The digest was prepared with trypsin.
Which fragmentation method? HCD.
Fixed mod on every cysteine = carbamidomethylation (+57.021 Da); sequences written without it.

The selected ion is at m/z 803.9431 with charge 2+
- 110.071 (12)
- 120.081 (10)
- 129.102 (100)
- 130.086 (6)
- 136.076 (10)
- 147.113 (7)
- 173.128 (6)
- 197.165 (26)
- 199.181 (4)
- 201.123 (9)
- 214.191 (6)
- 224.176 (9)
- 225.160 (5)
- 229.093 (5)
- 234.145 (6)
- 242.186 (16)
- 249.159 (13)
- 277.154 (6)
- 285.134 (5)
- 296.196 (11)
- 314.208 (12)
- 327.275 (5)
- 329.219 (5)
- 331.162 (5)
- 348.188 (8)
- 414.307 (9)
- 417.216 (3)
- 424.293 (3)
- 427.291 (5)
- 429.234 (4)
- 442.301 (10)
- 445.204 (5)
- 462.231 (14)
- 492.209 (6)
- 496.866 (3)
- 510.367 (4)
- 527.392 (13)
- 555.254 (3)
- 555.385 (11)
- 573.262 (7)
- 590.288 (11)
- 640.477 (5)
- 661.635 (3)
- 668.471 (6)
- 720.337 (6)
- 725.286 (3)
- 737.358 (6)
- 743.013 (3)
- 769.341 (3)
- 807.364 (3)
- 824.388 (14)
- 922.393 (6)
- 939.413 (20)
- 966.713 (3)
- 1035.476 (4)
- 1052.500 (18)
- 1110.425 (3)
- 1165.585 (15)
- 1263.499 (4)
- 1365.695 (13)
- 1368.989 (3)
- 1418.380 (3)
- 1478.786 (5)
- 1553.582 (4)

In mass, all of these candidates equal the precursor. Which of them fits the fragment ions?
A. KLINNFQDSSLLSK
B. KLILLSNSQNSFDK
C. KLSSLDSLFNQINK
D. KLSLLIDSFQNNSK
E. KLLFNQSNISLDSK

Result: D, KLSLLIDSFQNNSK.

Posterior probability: 0.99
Interpreted peaks:
y_1-H2O: 129.102
y_8: 939.413
y_9: 1052.500
b_2: 242.186
y_10: 1165.585
y_7: 824.388
y_4: 462.231
y_12: 1365.695
a_5: 527.392
internal LSL: 314.208
b_5: 555.385
y_5: 590.288
internal LSL-H2O: 296.196
immonium F: 120.081
b_4: 442.301
a_4: 414.307
internal LS: 201.123
b_2-H2O: 224.176
y_3: 348.188
y_5-NH3: 573.262
y_1: 147.113
y_2: 234.145
b_6: 668.471
y_6-NH3: 720.337
y_8-NH3: 922.393
y_1-NH3: 130.086
y_6: 737.358
a_2: 214.191
internal LS-CO: 173.128
a_6: 640.477
y_4-NH3: 445.204
b_2-NH3: 225.160
b_3: 329.219
internal LSLL: 427.291
y_13: 1478.786
y_3-NH3: 331.162
internal NN: 229.093
y_9-NH3: 1035.476
internal LIDS: 429.234
y_7-NH3: 807.364
b_4-H2O: 424.293